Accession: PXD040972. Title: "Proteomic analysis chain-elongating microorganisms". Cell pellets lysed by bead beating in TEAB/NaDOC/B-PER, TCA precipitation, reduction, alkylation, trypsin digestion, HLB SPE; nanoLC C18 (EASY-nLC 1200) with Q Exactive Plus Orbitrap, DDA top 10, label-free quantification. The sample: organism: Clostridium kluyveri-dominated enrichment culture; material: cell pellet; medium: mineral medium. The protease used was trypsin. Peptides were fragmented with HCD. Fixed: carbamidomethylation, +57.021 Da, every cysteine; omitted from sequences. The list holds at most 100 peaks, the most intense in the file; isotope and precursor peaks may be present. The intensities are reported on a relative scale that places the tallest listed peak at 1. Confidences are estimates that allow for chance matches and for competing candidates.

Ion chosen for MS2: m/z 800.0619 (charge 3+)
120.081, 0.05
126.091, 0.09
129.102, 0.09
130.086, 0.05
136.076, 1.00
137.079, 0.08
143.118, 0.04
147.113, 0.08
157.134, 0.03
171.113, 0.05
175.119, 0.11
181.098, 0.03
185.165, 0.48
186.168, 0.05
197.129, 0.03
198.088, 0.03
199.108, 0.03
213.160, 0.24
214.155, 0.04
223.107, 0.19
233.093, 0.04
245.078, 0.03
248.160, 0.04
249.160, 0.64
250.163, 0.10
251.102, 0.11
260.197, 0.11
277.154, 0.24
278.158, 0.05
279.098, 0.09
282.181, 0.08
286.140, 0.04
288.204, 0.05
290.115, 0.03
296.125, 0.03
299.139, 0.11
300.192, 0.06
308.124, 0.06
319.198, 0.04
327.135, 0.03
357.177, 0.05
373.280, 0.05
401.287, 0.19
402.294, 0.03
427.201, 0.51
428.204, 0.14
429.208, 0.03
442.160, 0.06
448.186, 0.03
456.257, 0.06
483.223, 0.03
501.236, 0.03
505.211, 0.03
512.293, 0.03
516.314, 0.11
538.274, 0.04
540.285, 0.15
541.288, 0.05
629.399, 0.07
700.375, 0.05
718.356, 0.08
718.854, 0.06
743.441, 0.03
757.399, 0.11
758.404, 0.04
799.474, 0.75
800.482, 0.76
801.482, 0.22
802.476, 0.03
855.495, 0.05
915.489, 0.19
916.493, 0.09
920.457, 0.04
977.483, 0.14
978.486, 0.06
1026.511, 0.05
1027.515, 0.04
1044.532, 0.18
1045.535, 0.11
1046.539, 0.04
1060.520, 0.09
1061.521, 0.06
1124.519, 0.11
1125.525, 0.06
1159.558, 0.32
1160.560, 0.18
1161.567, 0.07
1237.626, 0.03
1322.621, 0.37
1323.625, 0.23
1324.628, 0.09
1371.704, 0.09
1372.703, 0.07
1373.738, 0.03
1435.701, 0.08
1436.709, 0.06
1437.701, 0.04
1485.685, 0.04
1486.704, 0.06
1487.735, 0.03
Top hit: IVSYGSAGLDPTIM(+15.99)GYGPFHATK
Reliability: 99%
Lower-ranked matches: none
Modifications: oxidation on M14
Error: -1.5 ppm
Matched intensity: 33%
Cleavages seen: 13 of 22
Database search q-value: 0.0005
Precursor neutral mass: 2397.164 Da
Residues whose order the peaks leave open: I1-V2, Y4-D10, T12-I13, P18-F19
Assignments: 136.076 imm(Y); 185.165 a_2+; 213.160 b_2+; 977.483 y_9+; 757.399 y_7+; 1124.519 y_10+; 1060.520 b_11+; 1371.704 y_13-CH4SO+; 129.102 y_1-H2O+; 147.113 y_1+; 137.079 imm(Y) M+1; 1435.701 y_13+; 282.181 b_3-H2O+; 718.356 y_13++; 1372.703 y_13-CH4SO+ M+1; 1436.709 y_13+ M+1; 978.486 y_9+ M+1; 300.192 b_3+; 718.854 y_13++ M+1; 1125.525 y_10+ M+1; 456.257 y_4+; 1061.521 b_11+ M+1; 308.124 internal-SYG; 357.177 internal-AGLD; 120.081 imm(F); 186.168 a_2+ M+1; 700.375 y_6+; 130.086 y_1-NH3+; 319.198 y_3+; 758.404 y_7+ M+1; 920.457 y_8+; 248.160 y_2+; 1437.701 y_13+ M+2; 286.140 internal-GLD; 290.115 internal-SYG-H2O
Apparently also in the isolation window: IYYDEDGNLDLLR/2 at m/z 799.89, with 175.119 y_1+; 277.154 b_2+; 288.204 y_2+; 401.287 y_3+; 516.314 y_4+; 629.399 y_5+; 743.441 y_6+; 915.489 y_8+; 1044.532 y_9+; 1159.558 y_10+; 1322.621 y_11+; 1485.685 y_12+